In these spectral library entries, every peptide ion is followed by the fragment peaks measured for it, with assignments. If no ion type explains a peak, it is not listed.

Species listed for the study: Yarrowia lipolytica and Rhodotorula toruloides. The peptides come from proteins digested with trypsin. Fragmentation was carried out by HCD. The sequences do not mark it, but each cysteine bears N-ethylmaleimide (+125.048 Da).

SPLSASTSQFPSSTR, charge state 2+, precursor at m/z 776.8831
157.097 285 a(2)
175.119 108 y(1)
185.092 329 b(2)
201.123 141 internal-LS
280.166 200 b(3)-18
298.178 270 b(3)
367.203 151 b(4)-18
385.211 177 b(4)
438.240 208 b(5)-18
547.288 455 y(5)
694.358 339 y(6)
733.372 100 y(14)^2
767.877 155 parent-18^2
822.417 281 y(7)
909.448 351 y(8)
1010.496 544 y(9)
1097.531 999 y(10)
1168.566 615 y(11)
1255.607 916 y(12)
1368.684 254 y(13)
ID confidence: 99%

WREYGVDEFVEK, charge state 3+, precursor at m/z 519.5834
120.080 213 imm(F)
129.101 264 y(1)-18
136.075 190 imm(Y)
147.112 130 y(1)
159.091 98 imm(W)
217.081 196 internal-DE-28
245.076 140 internal-DE
258.144 152 y(2)-18
276.155 170 y(2)
346.661 61 b(5)^2
375.223 147 y(3)
392.144 115 internal-DEF
445.198 60 b(7)-17^2
513.910 56 parent-17^3
522.292 304 y(4)
633.319 58 y(5)-18
635.293 112 b(4)
651.334 185 y(5)
664.322 53 a(5)
675.294 89 b(5)-17
685.830 63 y(11)^2
692.315 999 b(5)
748.352 64 y(6)-18
763.388 105 a(6)
766.362 912 y(6)
791.384 214 b(6)
865.429 50 y(7)
906.408 104 b(7)
1035.455 73 b(8)
ID confidence: 99%

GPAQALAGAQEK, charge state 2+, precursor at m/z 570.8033
127.085 303 a(2)
129.101 181 y(1)-18
130.085 25 y(1)-17
147.111 79 y(1)
155.080 350 b(2)
198.124 24 a(3)
200.102 47 internal-AQ
208.107 39 b(3)-18
226.117 270 b(3)
276.154 58 y(2)
297.154 190 internal-PAQ
326.180 50 a(4)
337.149 137 b(4)-17
354.176 272 b(4)
387.186 50 y(3)-17
404.213 63 y(3)
408.185 147 b(5)-17
425.213 148 b(5)
449.245 96 y(9)-18^2
458.247 35 y(9)^2
475.251 83 y(4)
510.303 52 a(6)
521.270 80 b(6)-17
532.272 474 y(5)
538.297 110 b(6)
542.289 213 y(11)^2
561.792 155 parent-18^2
603.308 721 y(6)
609.334 113 b(7)
716.393 746 y(7)
737.394 42 b(9)
787.430 999 y(8)
898.461 185 y(9)-17
915.487 351 y(9)
986.523 427 y(10)
ID confidence: 99%

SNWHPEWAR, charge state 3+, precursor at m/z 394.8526
110.070 126 imm(H)
158.091 33 y(1)-17
159.091 130 imm(W)
175.118 180 y(1)
185.054 46 b(2)-17
199.107 34 internal-PE-28
202.081 58 b(2)
227.102 51 internal-PE
246.155 47 y(2)
296.150 31 internal-WH-28
320.662 34 y(5)-18^2
324.145 193 internal-WH
329.668 152 y(5)^2
389.179 40 parent-17^3
398.197 138 y(6)^2
432.234 187 y(3)
438.189 44 internal-NWH
482.723 99 y(7)-17^2
491.239 35 y(7)^2
539.745 76 y(8)-17^2
561.278 109 y(4)
658.330 999 y(5)
795.390 55 y(6)
ID confidence: 99%

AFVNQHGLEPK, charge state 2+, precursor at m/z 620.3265
110.071 124 imm(H)
120.080 171 imm(F)
191.117 629 a(2)
219.112 476 b(2)
244.165 999 y(2)
355.197 118 y(3)-18
461.739 254 y(8)^2
511.271 415 y(9)^2
543.314 292 y(5)
584.810 340 y(10)^2
680.374 264 y(6)
922.476 706 y(8)
979.474 147 b(9)-17
996.491 645 b(9)
1021.541 349 y(9)
ID confidence: 99%

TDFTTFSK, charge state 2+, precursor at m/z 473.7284
120.080 304 imm(F)
129.101 40 y(1)-18
130.085 30 y(1)-17
147.111 50 y(1)
189.086 350 a(2)
216.132 26 y(2)-18
217.080 493 b(2)
221.127 59 internal-FT-28
231.111 27 internal-FT-18
234.144 148 y(2)
235.107 39 internal-FS
249.121 41 internal-FT
336.153 26 a(3)
346.140 37 b(3)-18
357.176 45 y(6)-17^2
364.148 49 b(3)
381.212 137 y(3)
414.201 28 y(7)-18^2
464.722 48 parent-18^2
482.259 232 y(4)
583.308 419 y(5)
712.367 79 y(6)-18
730.376 999 y(6)
827.390 50 y(7)-18
845.401 308 y(7)
ID confidence: 99%